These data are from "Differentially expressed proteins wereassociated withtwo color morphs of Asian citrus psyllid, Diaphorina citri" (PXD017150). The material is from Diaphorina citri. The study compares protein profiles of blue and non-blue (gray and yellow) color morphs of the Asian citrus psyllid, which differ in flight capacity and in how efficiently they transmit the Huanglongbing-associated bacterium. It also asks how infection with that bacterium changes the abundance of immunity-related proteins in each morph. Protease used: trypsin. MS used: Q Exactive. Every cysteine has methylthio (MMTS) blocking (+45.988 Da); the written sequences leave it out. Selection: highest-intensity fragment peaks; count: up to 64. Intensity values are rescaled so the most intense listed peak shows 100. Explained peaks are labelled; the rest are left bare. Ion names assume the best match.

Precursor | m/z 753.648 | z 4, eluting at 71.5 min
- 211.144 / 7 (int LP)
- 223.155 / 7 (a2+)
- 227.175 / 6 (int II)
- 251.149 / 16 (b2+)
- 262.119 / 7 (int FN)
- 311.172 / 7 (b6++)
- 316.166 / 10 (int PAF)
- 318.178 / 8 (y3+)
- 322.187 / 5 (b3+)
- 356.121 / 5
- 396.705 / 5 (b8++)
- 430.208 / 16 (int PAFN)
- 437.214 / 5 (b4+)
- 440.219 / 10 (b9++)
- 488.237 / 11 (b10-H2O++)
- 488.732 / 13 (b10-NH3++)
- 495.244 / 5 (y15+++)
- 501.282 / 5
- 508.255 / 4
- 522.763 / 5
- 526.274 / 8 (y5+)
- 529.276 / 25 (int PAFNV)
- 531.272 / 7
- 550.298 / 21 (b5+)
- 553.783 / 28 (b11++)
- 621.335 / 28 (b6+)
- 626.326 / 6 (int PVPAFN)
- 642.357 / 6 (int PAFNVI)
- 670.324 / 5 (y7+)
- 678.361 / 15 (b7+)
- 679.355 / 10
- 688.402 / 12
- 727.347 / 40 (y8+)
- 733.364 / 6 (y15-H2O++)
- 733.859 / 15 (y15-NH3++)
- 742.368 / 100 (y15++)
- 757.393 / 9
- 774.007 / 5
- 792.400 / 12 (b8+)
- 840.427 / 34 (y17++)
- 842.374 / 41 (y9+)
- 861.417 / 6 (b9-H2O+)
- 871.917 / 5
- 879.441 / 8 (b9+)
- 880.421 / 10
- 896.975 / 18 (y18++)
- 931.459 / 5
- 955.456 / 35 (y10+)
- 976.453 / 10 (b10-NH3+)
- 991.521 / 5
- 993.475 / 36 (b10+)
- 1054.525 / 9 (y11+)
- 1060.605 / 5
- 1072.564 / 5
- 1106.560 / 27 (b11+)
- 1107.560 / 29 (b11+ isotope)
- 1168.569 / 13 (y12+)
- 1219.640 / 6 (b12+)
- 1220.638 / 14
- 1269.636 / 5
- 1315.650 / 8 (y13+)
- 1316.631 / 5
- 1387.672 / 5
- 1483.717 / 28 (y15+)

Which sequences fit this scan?
HLADLAGNSNIILPVPAFNVIN(deam)GGSHAGNK (very strong)

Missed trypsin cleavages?
Zero.